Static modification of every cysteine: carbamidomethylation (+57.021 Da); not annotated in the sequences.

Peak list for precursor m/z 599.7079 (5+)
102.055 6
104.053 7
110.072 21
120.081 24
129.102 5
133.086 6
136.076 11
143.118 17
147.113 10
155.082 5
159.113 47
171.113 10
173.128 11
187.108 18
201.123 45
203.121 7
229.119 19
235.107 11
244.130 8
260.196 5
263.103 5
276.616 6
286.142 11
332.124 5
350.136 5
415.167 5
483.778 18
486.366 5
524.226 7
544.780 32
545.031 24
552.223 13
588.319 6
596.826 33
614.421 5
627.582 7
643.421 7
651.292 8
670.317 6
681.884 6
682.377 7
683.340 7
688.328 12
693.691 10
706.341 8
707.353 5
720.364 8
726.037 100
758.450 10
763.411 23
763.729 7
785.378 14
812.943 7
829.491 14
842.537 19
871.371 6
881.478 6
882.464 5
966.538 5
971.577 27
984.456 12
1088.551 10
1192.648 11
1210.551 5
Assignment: SVGLDFSLPGMEHVYGIPEHADNLRLK
Confidence: 99%
Modified residues: none | Molecular formula: C134H208N36O40S | Matched intensity: 74% | Bond coverage: 16 of 26 | Protein match: Neutral alpha-glucosidase AB (GANAB, Q14697) | Organism: Homo sapiens | Residues whose order the peaks leave open: S1-V2, L4-S7, G10-E12, G16-I17, P18-E19, N23-R25
Labelled peaks: 147.113 -> y1; 260.196 -> y2; 643.421 -> y5; 758.450 -> y6; 829.491 -> y7; 966.538 -> y8; 483.778 -> y8^2; 1192.648 -> y10; 596.826 -> y10^2; 681.884 -> y12^2; 763.411 -> y13^2; 812.943 -> y14^2; 881.478 -> y15^2; 693.691 -> y18^3; 1088.551 -> y19^2; 726.037 -> y19^3; 763.729 -> y20^3; 187.108 -> b2; 244.130 -> b3; 706.341 -> b7; 129.102 -> y1-H2O; 588.319 -> y10-NH3^2; 688.328 -> b7-H2O; 159.113 -> a2; 143.118 -> int(GL-CO); 155.082 -> int(PG); 171.113 -> int(GL); 173.128 -> int(SL-CO); 201.123 -> int(SL); 229.119 -> int(LD); 235.107 -> int(FS); 263.103 -> int(DF); 286.142 -> int(GLD); 332.124 -> int(DFS-H2O); 350.136 -> int(DFS); 415.167 -> int(PGME); 552.223 -> int(PGMEH); 651.292 -> int(PGMEHV); 102.055 -> imm E; 104.053 -> imm M; 110.072 -> imm H; 120.081 -> imm F; 136.076 -> imm Y

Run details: The sample comes from Homo sapiens. The sample: method: Q Exactive, LC-MS/MS. Dissociation method: HCD.